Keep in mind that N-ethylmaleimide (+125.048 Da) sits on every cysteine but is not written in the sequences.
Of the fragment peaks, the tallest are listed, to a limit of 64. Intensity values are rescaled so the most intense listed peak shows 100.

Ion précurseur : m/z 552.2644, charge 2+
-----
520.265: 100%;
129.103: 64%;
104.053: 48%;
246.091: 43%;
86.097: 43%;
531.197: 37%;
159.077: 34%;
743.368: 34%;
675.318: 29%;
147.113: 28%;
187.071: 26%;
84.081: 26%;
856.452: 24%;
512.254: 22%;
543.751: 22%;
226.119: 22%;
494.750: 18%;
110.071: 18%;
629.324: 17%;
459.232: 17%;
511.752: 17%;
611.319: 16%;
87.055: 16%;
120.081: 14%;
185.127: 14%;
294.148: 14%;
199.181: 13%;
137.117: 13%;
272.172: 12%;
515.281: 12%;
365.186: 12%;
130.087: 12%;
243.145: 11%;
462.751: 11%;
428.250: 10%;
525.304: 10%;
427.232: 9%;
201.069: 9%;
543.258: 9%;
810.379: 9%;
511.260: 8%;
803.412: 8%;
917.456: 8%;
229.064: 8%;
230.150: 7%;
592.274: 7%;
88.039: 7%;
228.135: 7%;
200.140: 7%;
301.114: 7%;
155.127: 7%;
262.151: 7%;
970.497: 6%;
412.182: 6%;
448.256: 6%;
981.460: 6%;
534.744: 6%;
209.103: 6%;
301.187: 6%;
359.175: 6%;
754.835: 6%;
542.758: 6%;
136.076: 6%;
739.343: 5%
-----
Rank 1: DANKYFAM(ox)K [0.99]
Mods: oxidation on M8 | Chemical formula: C49H74N12O15S | Share of listed intensity explained: 59% | Backbone bonds with an ion: 8 of 8 | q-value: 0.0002 | Observed mass: 1102.514 Da | Stretches of unproven order: none
Peak assignments: imm. K-NH3 = 84.08 | imm. N = 87.06 | a1 = 88.04 | imm. M = 104.05 | imm. F = 120.08 | y1-H2O = 129.10 | y1-NH3 = 130.09 | imm. Y = 136.08 | y1 = 147.11 | a2 = 159.08 | b2 = 187.07 | y2-CH4SO = 230.15 | y2 = 294.15 | b3 = 301.11 | y3-CH4SO = 301.19 | y3 = 365.19 | b4-NH3 = 412.18 | y7-CH4SO 2+ = 427.23 | y4-CH4SO = 448.26 | y7 2+ = 459.23 | y8-CH4SO 2+ = 462.75 | y8 2+ = 494.75 | y4 = 512.25 | prec-CH4SO 2+ = 520.27 | prec-H2O 2+ = 543.26 | prec-NH3 2+ = 543.75 | b5 = 592.27 | y5-CH4SO = 611.32 | y5 = 675.32 | b6 = 739.34 | y6 = 803.41 | b7 = 810.38 | y7 = 917.46

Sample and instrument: The sample was taken from Drosophila melanogaster. Conditions of this sample: strain: S2R+; material: cells; silac mix: Hakai knockdown (heavy) vs lacZ control knockdown (light), forward. For digestion, trypsin was used. The measurements used Q Exactive Plus as the mass spectrometer and HCD for fragmentation.